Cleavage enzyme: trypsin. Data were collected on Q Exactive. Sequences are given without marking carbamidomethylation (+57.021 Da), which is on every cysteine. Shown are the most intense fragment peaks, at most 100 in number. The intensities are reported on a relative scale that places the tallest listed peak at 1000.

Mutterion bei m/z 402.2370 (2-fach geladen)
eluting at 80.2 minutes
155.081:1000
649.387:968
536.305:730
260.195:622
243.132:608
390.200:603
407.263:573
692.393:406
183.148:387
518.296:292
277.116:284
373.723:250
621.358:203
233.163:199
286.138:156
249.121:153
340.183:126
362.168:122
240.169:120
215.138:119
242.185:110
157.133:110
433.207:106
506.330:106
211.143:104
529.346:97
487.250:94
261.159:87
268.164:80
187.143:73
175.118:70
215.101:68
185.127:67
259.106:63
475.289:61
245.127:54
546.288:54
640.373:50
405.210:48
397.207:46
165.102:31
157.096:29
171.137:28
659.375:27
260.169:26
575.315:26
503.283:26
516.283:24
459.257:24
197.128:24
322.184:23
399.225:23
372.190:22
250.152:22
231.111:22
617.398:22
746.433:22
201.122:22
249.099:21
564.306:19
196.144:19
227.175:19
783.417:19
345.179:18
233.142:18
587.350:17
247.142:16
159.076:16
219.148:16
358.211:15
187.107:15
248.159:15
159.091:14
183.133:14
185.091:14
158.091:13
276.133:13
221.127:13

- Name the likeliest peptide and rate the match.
  GPIEFIK 0.95

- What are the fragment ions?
  155.081,b2
649.387,y5
536.305,y4
260.195,y2
243.132,int IE
390.200,int IEF
407.263,y3
183.148,int PI-CO
518.296,y4-H2O
277.116,int EF
373.723,y6++
233.163,int FI-CO
249.121,int EF-CO
340.183,int PIE
240.169,a3
215.138,int IE-CO
242.185,y2-H2O
211.143,int PI
487.250,int PIEF
261.159,int FI
268.164,b3
259.106,int EF-H2O
397.207,b4
503.283,int IEFI
372.190,int IEF-H2O
250.152,b3-H2O
746.433,y6

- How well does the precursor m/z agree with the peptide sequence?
  The calculated value is m/z 402.2367, and the resulting error is +0.7 ppm.